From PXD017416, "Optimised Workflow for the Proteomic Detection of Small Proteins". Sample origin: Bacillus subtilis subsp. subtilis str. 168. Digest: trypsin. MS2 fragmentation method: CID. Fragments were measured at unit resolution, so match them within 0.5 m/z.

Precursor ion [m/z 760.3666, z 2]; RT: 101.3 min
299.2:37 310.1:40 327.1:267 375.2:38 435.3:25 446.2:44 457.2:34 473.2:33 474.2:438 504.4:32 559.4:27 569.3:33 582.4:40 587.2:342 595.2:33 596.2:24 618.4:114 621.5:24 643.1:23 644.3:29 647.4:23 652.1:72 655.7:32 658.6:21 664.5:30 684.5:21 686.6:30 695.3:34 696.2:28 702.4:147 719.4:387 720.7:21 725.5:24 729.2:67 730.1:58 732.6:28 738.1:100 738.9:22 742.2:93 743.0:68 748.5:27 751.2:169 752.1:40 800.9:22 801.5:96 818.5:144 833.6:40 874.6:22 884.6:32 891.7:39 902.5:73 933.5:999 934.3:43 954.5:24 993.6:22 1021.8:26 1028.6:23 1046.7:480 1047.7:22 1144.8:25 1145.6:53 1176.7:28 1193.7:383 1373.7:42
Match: [Delta:H(2)C(2)]-NGEFIDVTNEDLK (90%)
Modifications: an acetaldehyde adduct on the N-terminus; Monoisotopic mass: 1518.7202 Da; Mass error: -1.0 ppm; Cleavages seen: 9 of 12; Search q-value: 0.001
Explained peaks:
299.2 → a3
310.1 → b3-NH3
327.1 → b3
375.2 → y3
446.2 → a4
457.2 → b4-NH3
474.2 → b4
504.4 → y4
559.4 → a5
569.3 → b5-H2O
587.2 → b5
618.4 → y5
702.4 → b6
719.4 → y6
751.2 → p-H2O++
801.5 → b7
818.5 → y7
884.6 → b8-H2O
902.5 → b8
933.5 → y8
1028.6 → y9-H2O
1046.7 → y9
1047.7 → y9 isotope
1145.6 → b10
1176.7 → y10-NH3
1193.7 → y10
1373.7 → b12